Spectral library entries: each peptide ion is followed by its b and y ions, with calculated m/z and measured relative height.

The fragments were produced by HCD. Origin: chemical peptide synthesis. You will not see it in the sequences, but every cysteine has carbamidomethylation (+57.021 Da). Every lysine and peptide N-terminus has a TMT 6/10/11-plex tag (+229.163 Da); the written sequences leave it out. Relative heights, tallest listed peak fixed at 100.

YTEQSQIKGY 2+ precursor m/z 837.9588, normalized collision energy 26
393.234 25 = b(1), 494.281 8 = b(2),
596.361 25 = y(3), 623.324 25 = b(3),
709.445 17 = y(4), 718.911 100 = b(8)²⁺,
747.422 42 = b(9)²⁺, 751.382 25 = b(4),
924.535 25 = y(6), 966.473 25 = b(6),
1052.594 25 = y(7), 1079.557 25 = b(7),
1181.636 8 = y(8), 1282.684 50 = y(9)

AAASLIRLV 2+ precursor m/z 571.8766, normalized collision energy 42
118.086 2 = y(1), 231.170 14 = y(2),
301.207 31 = b(1), 372.244 21 = b(2),
387.271 11 = y(3), 443.282 27 = b(3),
456.795 55 = b(7)²⁺, 500.355 6 = y(4),
513.337 5 = b(8)²⁺, 530.314 84 = b(4),
613.440 4 = y(5), 643.398 100 = b(5),
700.472 9 = y(6), 756.482 25 = b(6),
771.509 13 = y(7), 842.546 23 = y(8)

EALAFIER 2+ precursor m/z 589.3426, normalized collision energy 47
175.119 100 = y(1), 304.162 8 = y(2),
318.179 1 = y(5)²⁺, 359.213 41 = b(1),
417.246 5 = y(3), 430.250 54 = b(2),
543.334 63 = b(3), 564.314 5 = y(4),
614.371 70 = b(4), 635.351 5 = y(5),
748.435 3 = y(6), 761.440 15 = b(5),
819.472 7 = y(7)

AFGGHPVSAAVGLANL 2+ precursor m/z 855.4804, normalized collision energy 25
246.145 6 = y(2), 301.207 2 = b(1),
317.182 3 = y(3), 430.266 1 = y(4),
487.287 6 = y(5), 491.769 8 = b(8)²⁺,
527.288 17 = b(9)²⁺, 562.319 4 = b(4),
562.806 66 = b(10)²⁺, 586.356 8 = y(6),
603.336 1 = y(13)²⁺, 612.340 59 = b(11)²⁺,
640.851 100 = b(12)²⁺, 657.393 3 = y(7),
697.393 67 = b(13)²⁺, 699.378 25 = b(5),
732.912 59 = b(14)²⁺, 789.933 36 = b(15)²⁺,
796.430 2 = b(6), 815.462 9 = y(9),
895.499 11 = b(7), 982.531 2 = b(8),
1011.583 6 = y(11), 1053.568 8 = b(9),
1124.605 12 = b(10), 1223.673 12 = b(11),
1280.695 3 = b(12), 1393.779 2 = b(13),
1464.816 2 = b(14)

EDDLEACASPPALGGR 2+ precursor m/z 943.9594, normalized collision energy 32
175.119 13 = y(1), 232.140 3 = y(2),
289.162 12 = y(3), 359.213 22 = b(1),
402.246 9 = y(4), 474.240 46 = b(2),
570.336 9 = y(6), 589.267 100 = b(3),
667.389 62 = y(7), 702.351 19 = b(4),
754.421 21 = y(8), 825.458 15 = y(9),
831.393 49 = b(5), 902.430 27 = b(6),
985.488 24 = y(10), 1056.526 47 = y(11),
1062.461 19 = b(7), 1133.498 25 = b(8),
1185.568 22 = y(12), 1220.530 53 = b(9),
1298.652 61 = y(13), 1317.583 2 = b(10),
1413.679 29 = y(14), 1485.673 5 = b(12),
1528.706 16 = y(15), 1598.757 3 = b(13)

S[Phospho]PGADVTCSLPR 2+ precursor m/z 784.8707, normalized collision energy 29
175.119 6 = y(1), 272.172 16 = y(2),
385.256 4 = y(3), 397.169 100 = b(1),
472.288 5 = y(4), 551.243 4 = b(3),
586.790 4 = y(11)²⁺, 622.280 6 = b(4),
632.318 5 = y(5), 733.366 10 = y(6),
737.307 15 = b(5), 832.435 33 = y(7),
836.375 4 = b(6), 947.461 9 = y(8),
1018.499 5 = y(9), 1075.520 6 = y(10),
1172.573 92 = y(11)

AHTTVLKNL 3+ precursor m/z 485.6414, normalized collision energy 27
132.102 6 = y(1), 219.637 10 = b(2)²⁺,
246.145 18 = y(2), 270.161 34 = b(3)²⁺,
301.207 6 = b(1), 320.684 91 = b(4)²⁺,
358.747 4 = y(4)²⁺, 370.219 61 = b(5)²⁺,
408.281 6 = y(5)²⁺, 426.761 18 = b(6)²⁺,
438.266 43 = b(2), 539.314 13 = b(3),
603.403 100 = y(3), 605.390 49 = b(7)²⁺,
640.362 21 = b(4), 662.411 4 = b(8)²⁺,
716.487 91 = y(4), 739.430 18 = b(5),
815.555 30 = y(5), 916.603 10 = y(6)

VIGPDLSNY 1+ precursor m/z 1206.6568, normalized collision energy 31
329.239 74 = b(1), 442.323 69 = b(2),
499.344 36 = b(3), 708.320 10 = y(6),
711.424 100 = b(5), 765.341 10 = y(7),
824.508 28 = b(6), 878.425 15 = y(8),
911.540 22 = b(7), 1025.583 27 = b(8)

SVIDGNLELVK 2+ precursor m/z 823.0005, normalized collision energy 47
317.202 100 = b(1), 376.276 49 = y(1),
416.271 57 = b(2), 475.344 16 = y(2),
529.355 17 = b(3), 588.428 10 = y(3),
644.382 36 = b(4), 701.403 11 = b(5),
717.471 4 = y(4), 815.446 25 = b(6),
830.555 2 = y(5), 928.530 6 = b(7),
1001.619 1 = y(7), 1057.573 7 = b(8),
1170.657 1 = b(9)

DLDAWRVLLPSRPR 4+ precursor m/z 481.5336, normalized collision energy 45
175.119 27 = y(1), 258.156 1 = y(4)²⁺,
272.172 28 = y(2), 306.682 22 = y(5)²⁺,
313.203 2 = y(8)³⁺, 345.197 49 = b(1),
363.224 8 = y(6)²⁺, 365.237 1 = y(9)³⁺,
419.767 4 = y(7)²⁺, 427.263 1 = y(10)³⁺,
428.273 2 = y(3), 450.942 10 = y(11)³⁺,
458.281 24 = b(2), 469.301 8 = y(8)²⁺,
493.766 62 = b(6)²⁺, 515.305 4 = y(4),
526.979 1 = y(13)³⁺, 543.301 14 = b(7)²⁺,
573.308 100 = b(3), 599.843 11 = b(8)²⁺,
612.358 27 = y(5), 644.345 30 = b(4),
656.385 3 = b(9)²⁺, 675.909 1 = y(11)²⁺,
725.442 7 = y(6), 733.423 2 = y(12)²⁺,
826.478 4 = b(12)²⁺, 830.425 8 = b(5),
838.526 4 = y(7), 937.594 2 = y(8)

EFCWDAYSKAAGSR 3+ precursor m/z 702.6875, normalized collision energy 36
175.119 18 = y(1), 262.151 2 = y(2),
319.172 3 = y(3), 359.213 22 = b(1),
390.210 4 = y(4), 409.756 2 = y(6)²⁺,
453.272 5 = y(7)²⁺, 461.247 7 = y(5),
506.281 10 = b(2), 534.804 7 = y(8)²⁺,
570.322 100 = y(9)²⁺, 627.836 7 = y(10)²⁺,
666.312 20 = b(3), 720.875 7 = y(11)²⁺,
800.891 9 = y(12)²⁺, 818.505 3 = y(6),
823.408 11 = b(9)²⁺, 852.391 3 = b(4),
858.926 5 = b(10)²⁺, 874.425 25 = y(13)²⁺,
894.445 8 = b(11)²⁺, 905.537 7 = y(7),
922.956 4 = b(12)²⁺, 966.472 18 = b(13)²⁺,
967.418 63 = b(5), 1038.455 13 = b(6),
1068.600 4 = y(8), 1139.637 7 = y(9),
1201.519 4 = b(7), 1254.664 7 = y(10),
1288.551 2 = b(8), 1440.743 3 = y(11),
1600.774 1 = y(12)

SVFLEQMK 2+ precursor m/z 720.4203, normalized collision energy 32
317.202 87 = b(1), 376.276 100 = y(1),
416.271 93 = b(2), 507.316 62 = y(2),
562.323 6 = y(7)²⁺, 563.339 90 = b(3),
635.375 78 = y(3), 676.423 68 = b(4),
764.417 74 = y(4), 805.466 83 = b(5),
877.501 72 = y(5), 933.524 77 = b(6),
1024.570 97 = y(6), 1064.565 37 = b(7),
1123.638 40 = y(7)

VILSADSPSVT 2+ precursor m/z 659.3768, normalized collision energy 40
120.066 4 = y(1), 219.134 9 = y(2),
329.239 56 = b(1), 403.219 6 = y(4),
442.323 69 = b(2), 555.407 68 = b(3),
642.439 51 = b(4), 713.476 25 = b(5),
828.503 100 = b(6), 915.535 41 = b(7),
1012.588 1 = b(8), 1099.620 2 = b(9)

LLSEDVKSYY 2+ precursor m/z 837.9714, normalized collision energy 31
343.254 71 = b(1), 345.145 1 = y(2),
456.338 50 = b(2), 543.370 17 = b(3),
622.387 70 = b(7)²⁺, 665.903 56 = b(8)²⁺,
672.413 21 = b(4), 747.434 74 = b(9)²⁺,
787.440 100 = b(5), 789.434 35 = y(4),
886.508 26 = b(6), 888.503 77 = y(5),
1003.530 21 = y(6), 1132.572 16 = y(7),
1219.604 57 = y(8), 1243.766 1 = b(7),
1332.688 62 = y(9)